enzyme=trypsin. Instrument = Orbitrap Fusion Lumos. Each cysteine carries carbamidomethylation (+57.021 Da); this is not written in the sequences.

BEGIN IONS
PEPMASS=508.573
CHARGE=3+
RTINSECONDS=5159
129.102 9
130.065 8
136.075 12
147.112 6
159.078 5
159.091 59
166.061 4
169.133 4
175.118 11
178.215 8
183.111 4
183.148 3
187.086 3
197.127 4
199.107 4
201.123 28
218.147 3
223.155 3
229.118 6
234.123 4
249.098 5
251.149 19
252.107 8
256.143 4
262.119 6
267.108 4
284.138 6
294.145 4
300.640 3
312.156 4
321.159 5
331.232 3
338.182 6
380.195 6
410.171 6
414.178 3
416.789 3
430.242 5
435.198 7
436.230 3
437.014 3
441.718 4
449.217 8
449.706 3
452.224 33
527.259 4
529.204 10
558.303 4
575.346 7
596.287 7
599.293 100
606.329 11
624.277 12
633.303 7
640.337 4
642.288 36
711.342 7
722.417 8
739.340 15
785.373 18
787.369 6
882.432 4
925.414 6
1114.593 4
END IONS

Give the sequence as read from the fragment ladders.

The precursor at m/z 508.573, charge 3+, has a neutral mass of 1522.697 Da.

The y series goes from the C-terminus, and its starting value is water plus a proton (19.018):
y1 175.118: +156.100 = R
y2 338.182: +163.064 = Y
y3 452.224: +114.042 = N
y4 599.293: +147.069 = F
y5 785.373: +186.080 = W
y6 882.432: +97.059 = P
Remainder from the last y ion to MH+: 641.27 = an unassigned stretch

b series, N-terminal residue first, counted from a proton (1.007):
b2 251.149: +250.142 = possibly H + L/I (order not shown)
b3 380.195: +129.046 = E
b4 527.259: +147.064 = F
b5 642.288: +115.029 = D
b6 739.340: +97.052 = P
b7 925.414: +186.074 = W

Combined: [250.142 Da]EFDPWFNYR. These steps give only the mass of each gap.

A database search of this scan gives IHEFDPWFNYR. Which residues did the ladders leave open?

- IH: calculated 250.143, observed 250.142
Its calculated mass is 1522.699 Da, and the precursor gives 1522.697.

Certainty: near certain, 99%
Marked peaks:
m/z 599.293: y4
m/z 159.091: imm. W
m/z 642.288: b5
m/z 452.224: y3
m/z 251.149: b2
m/z 785.373: y5
m/z 739.340: b6
m/z 624.277: b5-H2O
m/z 136.075: imm. Y
m/z 175.118: y1
m/z 529.204: int HEFD
m/z 435.198: y3-NH3
m/z 711.342: a6
m/z 925.414: b7
m/z 338.182: y2
m/z 380.195: b3
m/z 284.138: int PW
m/z 262.119: int FN
m/z 321.159: y2-NH3
m/z 249.098: int HE-H2O
m/z 234.123: int FN-CO
m/z 256.143: int PW-CO
m/z 882.432: y6
m/z 527.259: b4
m/z 441.718: y6++
m/z 267.108: int HE
m/z 414.178: int HEF
m/z 223.155: a2